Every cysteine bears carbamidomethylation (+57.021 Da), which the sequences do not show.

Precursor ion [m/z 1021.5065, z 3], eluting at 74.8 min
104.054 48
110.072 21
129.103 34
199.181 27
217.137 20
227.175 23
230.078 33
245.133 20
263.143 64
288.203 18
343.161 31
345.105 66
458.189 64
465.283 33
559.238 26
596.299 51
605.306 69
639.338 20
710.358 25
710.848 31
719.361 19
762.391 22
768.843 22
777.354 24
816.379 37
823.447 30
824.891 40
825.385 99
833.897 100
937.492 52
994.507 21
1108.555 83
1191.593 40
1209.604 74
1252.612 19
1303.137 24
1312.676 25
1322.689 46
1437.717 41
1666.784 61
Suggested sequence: SKELTTEIDNNIEQISSYKSEITELR plus a sodium ion in place of a proton (+21.982 Da), site not determined (tentative)
Assignments: 288.203 (y2), 1252.612 (y21(2+)), 1303.137 (y22(2+)), 1312.676 (y11)

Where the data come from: Sampled organism(s): Homo sapiens. Sample conditions: material: skin epidermis. Digestion enzyme: trypsin. Instrument: Q Exactive; fragmentation: HCD.